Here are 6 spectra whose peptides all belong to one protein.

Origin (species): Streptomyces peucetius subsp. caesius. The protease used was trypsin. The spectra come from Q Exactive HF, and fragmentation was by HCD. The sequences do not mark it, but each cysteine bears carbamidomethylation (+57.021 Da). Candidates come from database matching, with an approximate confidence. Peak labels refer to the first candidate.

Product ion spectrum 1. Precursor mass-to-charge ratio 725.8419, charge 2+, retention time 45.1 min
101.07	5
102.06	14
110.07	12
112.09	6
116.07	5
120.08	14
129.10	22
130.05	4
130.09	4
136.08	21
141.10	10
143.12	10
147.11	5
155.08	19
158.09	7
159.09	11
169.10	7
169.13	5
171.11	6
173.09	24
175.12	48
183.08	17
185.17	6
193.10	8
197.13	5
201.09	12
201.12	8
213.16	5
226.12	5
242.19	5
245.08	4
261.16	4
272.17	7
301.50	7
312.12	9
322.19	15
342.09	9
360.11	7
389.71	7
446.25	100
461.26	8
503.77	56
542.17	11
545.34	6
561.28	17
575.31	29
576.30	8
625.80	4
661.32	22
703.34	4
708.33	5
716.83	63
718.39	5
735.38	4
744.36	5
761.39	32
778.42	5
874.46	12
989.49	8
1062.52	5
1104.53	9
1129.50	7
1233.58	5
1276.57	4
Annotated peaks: y1 +R 175.12; y2 +F 322.19; y5 +WNR 778.42; y5 2+ 389.71; y6 2+ +L 446.25; y7 2+ +D 503.77; y8 2+ +D 561.28; y9 2+ +E 625.80; y10 2+ +A 661.32; b2 +EA 201.09; b9 1129.50; b10 +F 1276.57; y1-NH3 158.09; y3-NH3 461.26; y4-NH3 575.31; y5-NH3 761.39; y6-NH3 874.46; y7-NH3 989.49; y8-NH3 1104.53; y9-NH3 1233.58; b2-H2O 183.08; b3-H2O 312.12; b5-H2O 542.17; a1 102.06; a2 173.09; p-H2O 2+ 716.83; ED internal 245.08; EDD-H2O internal 342.09; EDD internal 360.11; imm(R-NH3) 112.09; imm(F) 120.08; imm(W) 159.09
Suggested sequence: EAEDDLWNRFR
Match confidence: very high, 99%

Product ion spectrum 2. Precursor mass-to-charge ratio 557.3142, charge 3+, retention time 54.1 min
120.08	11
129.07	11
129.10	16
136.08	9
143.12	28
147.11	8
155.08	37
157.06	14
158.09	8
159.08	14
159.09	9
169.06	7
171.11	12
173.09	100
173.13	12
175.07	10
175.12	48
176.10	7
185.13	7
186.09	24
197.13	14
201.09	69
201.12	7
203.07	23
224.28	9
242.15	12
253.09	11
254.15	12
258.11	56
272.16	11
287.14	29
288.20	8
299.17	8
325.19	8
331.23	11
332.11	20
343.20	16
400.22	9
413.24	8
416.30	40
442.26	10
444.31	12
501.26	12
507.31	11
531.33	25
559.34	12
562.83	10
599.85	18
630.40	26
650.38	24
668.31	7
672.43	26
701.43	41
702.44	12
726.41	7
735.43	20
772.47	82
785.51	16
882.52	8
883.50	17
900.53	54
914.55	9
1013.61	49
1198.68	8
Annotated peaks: y1 +R 175.12; y2 +L 288.20; y3 +K 416.30; y4 +D 531.33; y5 +V 630.40; y6 +A 701.43; y7 +A 772.47; y8 +Q 900.53; y9 +L 1013.61; y9 2+ 507.31; y11 +GQ 1198.68; y11 2+ 599.85; y12 2+ +T 650.38; y14 2+ +GL 735.43; b2 +AE 201.09; b3 +G 258.11; y1-NH3 158.09; y8-H2O 882.52; y8-NH3 883.50; y8-NH3 2+ 442.26; y10-NH3 2+ 562.83; y14-H2O 2+ 726.41; a2 173.09; GL-CO internal 143.12; TG internal 159.08; GL internal 171.11; GQ internal 186.09; QL internal 242.15; GLT-H2O internal 254.15; GLT internal 272.16; TGQ internal 287.14; GQL internal 299.17; VDK internal 343.20; LTGQ internal 400.22
Suggested sequence: AEGLTGQLQAAVDKLR
Match confidence: very high, 99%

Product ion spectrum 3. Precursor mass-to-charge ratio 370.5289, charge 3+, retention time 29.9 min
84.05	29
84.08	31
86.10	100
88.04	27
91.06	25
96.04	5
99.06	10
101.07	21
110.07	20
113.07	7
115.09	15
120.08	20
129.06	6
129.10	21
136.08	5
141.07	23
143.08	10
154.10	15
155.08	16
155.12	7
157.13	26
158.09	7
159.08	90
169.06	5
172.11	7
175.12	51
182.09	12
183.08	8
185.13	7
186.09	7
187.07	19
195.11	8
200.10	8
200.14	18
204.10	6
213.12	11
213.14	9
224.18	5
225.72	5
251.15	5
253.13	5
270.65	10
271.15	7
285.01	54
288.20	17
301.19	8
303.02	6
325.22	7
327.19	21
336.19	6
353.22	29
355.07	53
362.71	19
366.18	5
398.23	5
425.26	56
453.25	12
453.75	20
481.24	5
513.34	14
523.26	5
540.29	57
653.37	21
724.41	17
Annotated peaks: y1 +R 175.12; y2 +L 288.20; y3 +H 425.26; y3 2+ 213.14; y4 +D 540.29; y4 2+ 270.65; y5 +I 653.37; y5 2+ 327.19; y6 +A 724.41; y6 2+ 362.71; y7 2+ +A 398.23; b2 +DA 187.07; y1-NH3 158.09; y4-NH3 523.26; y8-H2O 2+ 453.25; y8-NH3 2+ 453.75; b2-H2O 169.06; a1 88.04; a2 159.08; AA-CO internal 115.09; AA internal 143.08; AI-CO internal 157.13; AQ-CO internal 172.11; AI internal 185.13; AQ internal 200.10; HL internal 251.15; IDH internal 366.18; imm(Q-NH3) 84.05; imm(L/I) 86.10; imm(Q) 101.07; imm(H) 110.07
Suggested sequence: DAQAAIDHLR
Match confidence: very high, 99%

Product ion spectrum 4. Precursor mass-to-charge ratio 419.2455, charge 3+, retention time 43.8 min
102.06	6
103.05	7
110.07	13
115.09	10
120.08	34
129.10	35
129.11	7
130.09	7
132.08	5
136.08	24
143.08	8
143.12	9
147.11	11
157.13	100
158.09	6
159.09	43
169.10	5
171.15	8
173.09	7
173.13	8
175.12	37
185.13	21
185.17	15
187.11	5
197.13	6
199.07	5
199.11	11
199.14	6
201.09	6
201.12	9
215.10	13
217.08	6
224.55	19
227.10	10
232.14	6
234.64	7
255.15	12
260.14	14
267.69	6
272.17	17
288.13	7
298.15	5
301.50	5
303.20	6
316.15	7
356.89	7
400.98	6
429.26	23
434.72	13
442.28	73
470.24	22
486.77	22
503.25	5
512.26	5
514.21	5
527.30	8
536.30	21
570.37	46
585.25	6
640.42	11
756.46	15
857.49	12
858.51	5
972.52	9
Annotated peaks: y1 +R 175.12; y2 +P 272.17; y4 +GL 442.28; y5 +K 570.37; y6 +W 756.46; y7 +T 857.49; y7 2+ 429.26; y8 +D 972.52; y8 2+ 486.77; y9 2+ +V 536.30; b2 +AL 185.13; y1-NH3 158.09; y2-NH3 255.15; y9-H2O 2+ 527.30; a2 157.13; VD-CO internal 187.11; DT-H2O internal 199.07; VD internal 215.10; DT internal 217.08; TW-CO internal 260.14; TW internal 288.13; VDT internal 316.15; imm(R) 129.11; imm(W) 159.09
Suggested sequence: ALVDTWKGLPR
Match confidence: very high, 99%

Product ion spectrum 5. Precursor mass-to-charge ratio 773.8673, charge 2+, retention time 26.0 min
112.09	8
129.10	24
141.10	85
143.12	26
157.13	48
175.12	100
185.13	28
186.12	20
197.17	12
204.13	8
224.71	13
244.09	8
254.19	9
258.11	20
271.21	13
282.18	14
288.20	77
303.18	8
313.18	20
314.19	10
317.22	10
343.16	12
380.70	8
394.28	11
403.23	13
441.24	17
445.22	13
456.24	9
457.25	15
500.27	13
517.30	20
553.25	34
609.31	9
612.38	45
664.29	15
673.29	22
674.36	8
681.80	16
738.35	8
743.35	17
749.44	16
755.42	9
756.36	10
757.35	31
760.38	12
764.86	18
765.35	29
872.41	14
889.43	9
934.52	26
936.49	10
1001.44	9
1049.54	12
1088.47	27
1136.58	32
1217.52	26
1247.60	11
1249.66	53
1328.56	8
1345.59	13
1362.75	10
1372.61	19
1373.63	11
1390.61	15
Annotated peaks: y1 +R 175.12; y3 +WR 517.30; y5 +NE 760.38; y6 +E 889.43; y6 2+ 445.22; y8 2+ +SE 553.25; y10 2+ +QE 681.80; y11 2+ +L 738.35; b2 +AL 185.13; b3 +Q 313.18; b11 1372.61; y2-NH3 314.19; y3-NH3 500.27; y5-NH3 743.35; y6-NH3 872.41; y7-NH3 1001.44; y8-NH3 1088.47; y9-NH3 1217.52; y10-NH3 1345.59; y10-NH3 2+ 673.29; a2 157.13; p-H2O 2+ 764.86; p-NH3 2+ 765.35; EN internal 244.09; QE internal 258.11; imm(R-NH3) 112.09
Suggested sequence: ALQESEENEWRR
Match confidence: very high, 99%

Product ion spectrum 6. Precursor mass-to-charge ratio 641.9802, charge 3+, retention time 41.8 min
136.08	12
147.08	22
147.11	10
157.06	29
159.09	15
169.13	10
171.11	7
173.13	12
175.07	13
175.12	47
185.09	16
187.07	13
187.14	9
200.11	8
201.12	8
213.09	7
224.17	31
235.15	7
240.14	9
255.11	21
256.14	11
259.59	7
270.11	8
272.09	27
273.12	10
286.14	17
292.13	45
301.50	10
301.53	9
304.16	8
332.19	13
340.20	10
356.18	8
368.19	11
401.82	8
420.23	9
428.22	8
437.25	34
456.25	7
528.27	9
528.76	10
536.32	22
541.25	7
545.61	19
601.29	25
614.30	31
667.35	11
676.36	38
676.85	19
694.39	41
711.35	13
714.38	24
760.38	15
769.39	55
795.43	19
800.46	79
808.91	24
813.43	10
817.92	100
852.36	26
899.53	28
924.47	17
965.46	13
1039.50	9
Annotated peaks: y1 +R 175.12; y3 +YV 437.25; y4 +V 536.32; y6 +GT 694.39; y7 +T 795.43; y8 +E 924.47; y9 +D 1039.50; y12 2+ +GRV 676.36; y13 2+ +W 769.39; y14 2+ +P 817.92; y14 3+ 545.61; b2 +SS 175.07; y3-NH3 420.23; y12-H2O 2+ 667.35; y13-H2O 2+ 760.38; y14-H2O 2+ 808.91; b2-H2O 157.06; b3-H2O 272.09; a2 147.08; TV-CO internal 173.13; DP-CO internal 185.09; TV internal 201.12; DP internal 213.09; imm(Y) 136.08; imm(W) 159.09
Suggested sequence: SSDPWGRVDETGTVYVR
Match confidence: very high, 99%

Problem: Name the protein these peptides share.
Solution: DUF349 domain-containing protein (OGH68_06205, A0ABY6I2P8).

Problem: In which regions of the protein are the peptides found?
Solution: SSDPWGRVDETGTVYVR (2-18), DAQAAIDHLR (68-77), ALVDTWKGLPR (150-160), EAEDDLWNRFR (241-251), ALQESEENEWRR (333-344), AEGLTGQLQAAVDKLR (353-368).

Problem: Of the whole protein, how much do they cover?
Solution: The coverage comes to 77 of 409 residues, or 19%.